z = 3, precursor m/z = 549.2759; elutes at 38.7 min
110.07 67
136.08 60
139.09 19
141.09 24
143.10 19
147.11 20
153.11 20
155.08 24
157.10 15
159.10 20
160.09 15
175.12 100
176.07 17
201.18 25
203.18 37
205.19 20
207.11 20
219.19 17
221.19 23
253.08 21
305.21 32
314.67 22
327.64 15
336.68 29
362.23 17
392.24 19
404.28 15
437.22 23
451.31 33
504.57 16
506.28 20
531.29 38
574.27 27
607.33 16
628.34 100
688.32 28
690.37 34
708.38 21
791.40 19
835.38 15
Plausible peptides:
- [iTRAQ8plex]-SGGTTM[Oxidation]YPGIADR - very high, 99%
Modified residues: an iTRAQ 8-plex tag on the N-terminus and oxidation on M6
Theoretical neutral mass: 1644.8084 Da
Mass error: -1.6 ppm
Explained intensity: 42%
Bonds covered: 8 of 12
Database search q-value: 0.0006
Precursor neutral mass: 1644.806 Da
Cleavage: one end was not made by the enzyme
Fragment ions: y1 175.12, y5 531.29, y6 628.34, y6^2+ 314.67, y7 791.40, b1 392.24, b3 506.28, b4 607.33, b5 708.38, b5-H2O 690.37, int PG 155.08, Y immonium 136.08

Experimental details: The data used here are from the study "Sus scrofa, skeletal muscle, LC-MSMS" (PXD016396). The sample was prepared from Sus scrofa domesticus. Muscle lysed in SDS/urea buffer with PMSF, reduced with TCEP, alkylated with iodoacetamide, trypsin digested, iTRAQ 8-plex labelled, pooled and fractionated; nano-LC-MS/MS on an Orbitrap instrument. The sample: run type: fraction series; strain: Duroc x Landrace x Large White crossbred; material: longissimus dorsi skeletal muscle; multiplexed diets: control (1.31% lysine), lysine deficiency (0.83% lysine), lysine rescue, pooled reference; fraction: 14. Digestion enzyme: trypsin. Fragmentation: HCD; instrument: Orbitrap Fusion.